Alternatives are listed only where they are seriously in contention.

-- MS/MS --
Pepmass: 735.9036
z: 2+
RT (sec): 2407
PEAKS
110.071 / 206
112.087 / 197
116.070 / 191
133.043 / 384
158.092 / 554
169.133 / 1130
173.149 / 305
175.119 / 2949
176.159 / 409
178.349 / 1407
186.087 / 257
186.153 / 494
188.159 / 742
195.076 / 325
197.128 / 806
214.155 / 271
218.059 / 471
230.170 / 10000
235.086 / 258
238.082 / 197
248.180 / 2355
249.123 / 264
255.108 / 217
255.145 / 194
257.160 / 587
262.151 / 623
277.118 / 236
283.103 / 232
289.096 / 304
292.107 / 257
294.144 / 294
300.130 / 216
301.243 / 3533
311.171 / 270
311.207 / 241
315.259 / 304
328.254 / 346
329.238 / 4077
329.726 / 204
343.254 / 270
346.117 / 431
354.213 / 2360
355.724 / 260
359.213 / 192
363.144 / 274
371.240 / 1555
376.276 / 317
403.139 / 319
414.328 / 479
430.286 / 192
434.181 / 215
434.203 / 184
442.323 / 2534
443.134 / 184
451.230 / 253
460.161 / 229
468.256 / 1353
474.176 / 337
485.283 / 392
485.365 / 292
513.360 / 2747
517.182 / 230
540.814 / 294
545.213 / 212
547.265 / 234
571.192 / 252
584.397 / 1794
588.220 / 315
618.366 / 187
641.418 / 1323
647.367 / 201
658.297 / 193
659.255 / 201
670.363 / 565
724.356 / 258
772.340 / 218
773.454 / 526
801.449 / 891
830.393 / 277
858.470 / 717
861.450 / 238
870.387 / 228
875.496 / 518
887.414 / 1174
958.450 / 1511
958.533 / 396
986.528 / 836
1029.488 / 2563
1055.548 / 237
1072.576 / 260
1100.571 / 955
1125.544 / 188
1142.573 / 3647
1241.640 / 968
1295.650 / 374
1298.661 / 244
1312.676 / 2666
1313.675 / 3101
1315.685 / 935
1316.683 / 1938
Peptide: (tmt)-VLAAGC(cam)GQNPVR - 0.99
Modified residues: a TMT 6/10/11-plex tag on the N-terminus and carbamidomethylation on C6 | Chemical formula: C59[13C]4H108N19[15N]O18S | Calculated mass: 1469.7976 Da | Precursor error: -3.3 ppm | Cleavages seen: 10 of 11 | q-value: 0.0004 | Taxon: Homo sapiens | Order taken from the database: P10-V11
Fragment matches: 230.170 -> whole tag; 329.238 -> b1; 1142.573 -> y11; 301.243 -> a1; 175.119 -> y1; 513.360 -> b3; 1029.488 -> y10; 442.323 -> b2; 354.213 -> y3-NH3; 584.397 -> b4; 371.240 -> y3; 958.450 -> y9; 468.256 -> y4-NH3; 641.418 -> b5; 887.414 -> y8; 169.133 -> PV-CO internal; 1100.571 -> b9; 801.449 -> b6; 986.528 -> b8; 197.128 -> PV internal; 858.470 -> b7; 257.160 -> y2-NH3; 670.363 -> y6; 158.092 -> y1-NH3; 773.454 -> a6; 414.328 -> a2; 218.059 -> GC(cam) internal; 346.117 -> C(cam)GQ internal; 958.533 -> a8; 485.283 -> y4; 133.043 -> imm C(cam); 403.139 -> GC(cam)GQ internal; 289.096 -> AGC(cam) internal; 485.365 -> a3; 830.393 -> y7; 311.171 -> NPV internal; 1072.576 -> a9; 186.087 -> GQ internal; 460.161 -> C(cam)GQN internal; 870.387 -> y8-NH3; 300.130 -> GQN internal; 112.087 -> imm R-NH3; 1125.544 -> y11-NH3

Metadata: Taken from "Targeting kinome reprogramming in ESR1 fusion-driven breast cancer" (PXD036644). The study covers Homo sapiens and Mus musculus. Experimental condition: material: patient-derived xenograft tumor; clinical group: ER-positive breast cancer; fraction: 05. Cleavage enzyme: trypsin. Mass spectrometer: LTQ Orbitrap. Fragmentation method: HCD.